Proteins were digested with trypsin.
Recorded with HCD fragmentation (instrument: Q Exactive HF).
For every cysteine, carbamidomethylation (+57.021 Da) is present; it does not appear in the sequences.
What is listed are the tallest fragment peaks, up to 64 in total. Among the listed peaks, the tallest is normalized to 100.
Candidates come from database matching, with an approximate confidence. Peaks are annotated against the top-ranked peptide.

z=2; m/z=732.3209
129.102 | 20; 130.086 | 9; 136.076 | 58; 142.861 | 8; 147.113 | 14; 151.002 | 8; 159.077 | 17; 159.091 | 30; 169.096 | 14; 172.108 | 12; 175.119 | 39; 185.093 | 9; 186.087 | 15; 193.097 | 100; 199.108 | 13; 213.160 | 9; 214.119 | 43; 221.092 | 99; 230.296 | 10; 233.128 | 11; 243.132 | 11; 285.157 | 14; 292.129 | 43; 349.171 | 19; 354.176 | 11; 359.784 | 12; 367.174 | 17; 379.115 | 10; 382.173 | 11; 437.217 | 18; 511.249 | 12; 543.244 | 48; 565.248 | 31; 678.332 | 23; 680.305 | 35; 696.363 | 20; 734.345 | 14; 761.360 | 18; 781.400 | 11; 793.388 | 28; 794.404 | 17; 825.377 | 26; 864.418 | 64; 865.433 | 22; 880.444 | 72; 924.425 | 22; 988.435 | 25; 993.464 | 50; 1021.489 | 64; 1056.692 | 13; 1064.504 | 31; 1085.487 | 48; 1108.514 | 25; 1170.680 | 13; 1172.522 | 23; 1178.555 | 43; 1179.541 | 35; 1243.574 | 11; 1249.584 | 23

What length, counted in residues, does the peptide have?
Peptide length = 13 residues.

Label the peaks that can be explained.
129.102 y1-H2O+, 130.086 y1-NH3+, 136.076 imm. Y, 147.113 y1+, 193.097 a2+, 221.092 b2+, 292.129 b3+, 349.171 y3+, 511.249 y9-CH4SO++, 543.244 y9++, 565.248 y5+, 678.332 y6+, 825.377 y7+, 988.435 y8+, 1021.489 y9-CH4SO+, 1085.487 y9+, 1108.514 y10-CH4SO+, 1172.522 y10+, 1243.574 y11+

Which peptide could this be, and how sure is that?
1. GYASPYM(ox)ITDSDK | 99%